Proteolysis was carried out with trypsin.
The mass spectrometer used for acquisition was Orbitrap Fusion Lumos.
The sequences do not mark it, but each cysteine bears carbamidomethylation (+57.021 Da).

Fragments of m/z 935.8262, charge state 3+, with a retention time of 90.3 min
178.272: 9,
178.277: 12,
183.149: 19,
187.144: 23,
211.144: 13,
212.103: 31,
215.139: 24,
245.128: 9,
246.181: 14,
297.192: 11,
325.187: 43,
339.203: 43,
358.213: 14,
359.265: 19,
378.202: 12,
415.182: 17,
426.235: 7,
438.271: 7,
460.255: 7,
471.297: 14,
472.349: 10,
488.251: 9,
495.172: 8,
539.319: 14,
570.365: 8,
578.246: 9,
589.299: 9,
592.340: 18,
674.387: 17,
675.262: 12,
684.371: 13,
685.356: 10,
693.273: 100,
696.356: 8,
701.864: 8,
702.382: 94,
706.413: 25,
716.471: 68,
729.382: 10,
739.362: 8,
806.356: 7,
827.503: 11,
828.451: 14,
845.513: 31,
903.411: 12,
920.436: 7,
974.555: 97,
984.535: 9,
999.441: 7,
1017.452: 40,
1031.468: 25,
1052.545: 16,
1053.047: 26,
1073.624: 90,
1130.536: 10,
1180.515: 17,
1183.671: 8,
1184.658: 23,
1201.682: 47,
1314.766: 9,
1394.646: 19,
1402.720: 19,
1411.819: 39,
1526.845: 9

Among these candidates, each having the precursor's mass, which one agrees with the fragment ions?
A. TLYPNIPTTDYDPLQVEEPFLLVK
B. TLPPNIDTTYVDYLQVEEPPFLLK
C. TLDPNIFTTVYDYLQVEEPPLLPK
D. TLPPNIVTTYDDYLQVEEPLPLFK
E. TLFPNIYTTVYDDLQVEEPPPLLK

Choose A, TLYPNIPTTDYDPLQVEEPFLLVK. The b and y ion matches total 18 for A, 2 for B, 1 for C, 1 for D and 2 for E.

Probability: 0.99
Fragment assignments: y2+ 246.181; y3+ 359.265; y4+ 472.349; y6+ 716.471; y7+ 845.513; y8+ 974.555; y9+ 1073.624; y10+ 1201.682; y11+ 1314.766; y12+ 1411.819; y12++ 706.413; y13+ 1526.845; y18++ 1052.545; b2+ 215.139; b3+ 378.202; b5+ 589.299; b6+ 702.382; b12+ 1394.646; y7-H2O+ 827.503; y10-H2O+ 1183.671; y10-NH3+ 1184.658; y10-H2O++ 592.340; b6-H2O+ 684.371; b6-NH3+ 685.356; a2+ 187.144; a6+ 674.387; IP-CO internal 183.149; IP internal 211.144; PN internal 212.103; PF internal 245.128; PNI internal 325.187; PLQ internal 339.203; PFL internal 358.213; PTTD internal 415.182; NIPT internal 426.235; PLQV internal 438.271; PFLL internal 471.297; LYPN internal 488.251; TDYD internal 495.172; PFLLV internal 570.365; PTTDY internal 578.246; PTTDYD internal 693.273; PLQVEE internal 696.356; y18++ M+1 1053.047